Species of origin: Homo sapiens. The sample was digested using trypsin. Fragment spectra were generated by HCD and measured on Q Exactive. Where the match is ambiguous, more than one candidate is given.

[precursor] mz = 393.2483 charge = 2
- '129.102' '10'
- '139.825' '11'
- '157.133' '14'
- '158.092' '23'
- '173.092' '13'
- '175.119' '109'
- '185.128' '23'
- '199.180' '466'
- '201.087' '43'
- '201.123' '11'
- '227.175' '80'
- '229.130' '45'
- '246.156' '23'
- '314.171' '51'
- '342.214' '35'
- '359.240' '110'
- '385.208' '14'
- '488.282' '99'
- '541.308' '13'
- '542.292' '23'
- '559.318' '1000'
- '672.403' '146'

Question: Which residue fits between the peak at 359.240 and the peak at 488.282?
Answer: Spacing 129.042 -> glutamate (E), residue mass 129.043.

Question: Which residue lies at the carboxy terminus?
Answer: That is arginine (R).

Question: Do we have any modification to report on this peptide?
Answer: No, none.

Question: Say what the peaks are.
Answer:
559.318 → y5
199.180 → a2
672.403 → y6
359.240 → y3
175.119 → y1
488.282 → y4
227.175 → b2
314.171 → int IAE
229.130 → y2-NH3
201.087 → int AE
342.214 → y3-NH3
158.092 → y1-NH3
542.292 → y5-NH3
185.128 → int IA
246.156 → y2
157.133 → int IA-CO
385.208 → int AELA
541.308 → y5-H2O
173.092 → int AE-CO

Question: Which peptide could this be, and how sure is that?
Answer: LIAELAR (fairly confident, 90%)

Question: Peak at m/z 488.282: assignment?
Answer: You are looking at y4 at m/z 488.282, which corresponds to the last 4 residues (ELAR), charge 1+.